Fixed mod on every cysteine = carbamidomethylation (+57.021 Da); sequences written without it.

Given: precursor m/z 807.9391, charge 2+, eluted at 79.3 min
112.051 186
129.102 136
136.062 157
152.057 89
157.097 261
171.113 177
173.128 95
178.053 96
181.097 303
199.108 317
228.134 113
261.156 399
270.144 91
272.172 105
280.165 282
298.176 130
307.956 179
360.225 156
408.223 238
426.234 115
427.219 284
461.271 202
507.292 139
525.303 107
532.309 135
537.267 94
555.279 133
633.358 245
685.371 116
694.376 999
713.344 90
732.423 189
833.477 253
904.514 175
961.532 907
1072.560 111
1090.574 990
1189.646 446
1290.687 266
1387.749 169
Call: VGAPTVEGATVTATVNK
Estimated probability: 0.99
Mods: none
Molecular formula: C69H119N19O25
Calculated mass: 1613.8625 Da
Backbone bonds with an ion: 14 of 16
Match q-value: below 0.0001
Species: Staphylococcus aureus
Precursor neutral mass: 1613.864 Da
Residues the ladder does not order: V1-G2, N16-K17
Assignments:
a2: 129.102
b2: 157.097
internal PT-CO: 171.113
internal PT-H2O: 181.097
internal PT: 199.108
b3: 228.134
y2: 261.156
internal APT: 270.144
internal PTV-H2O: 280.165
internal PTV: 298.176
y3: 360.225
b5-H2O: 408.223
b5: 426.234
internal PTVE: 427.219
y4: 461.271
b6-H2O: 507.292
b6: 525.303
y5: 532.309
internal PTVEGA: 555.279
y6: 633.358
y14-H2O++: 685.371
y14++: 694.376
y7: 732.423
y8: 833.477
y9: 904.514
y10: 961.532
y11-H2O: 1072.560
y11: 1090.574
y12: 1189.646
y13: 1290.687
y14: 1387.749

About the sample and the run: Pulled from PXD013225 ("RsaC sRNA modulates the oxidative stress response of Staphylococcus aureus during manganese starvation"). The sample comes from Staphylococcus aureus. Recorded for this sample: material: cytoplasmic proteins; method: label-free nanoLC-MS/MS. Proteins were subjected to digestion with trypsin.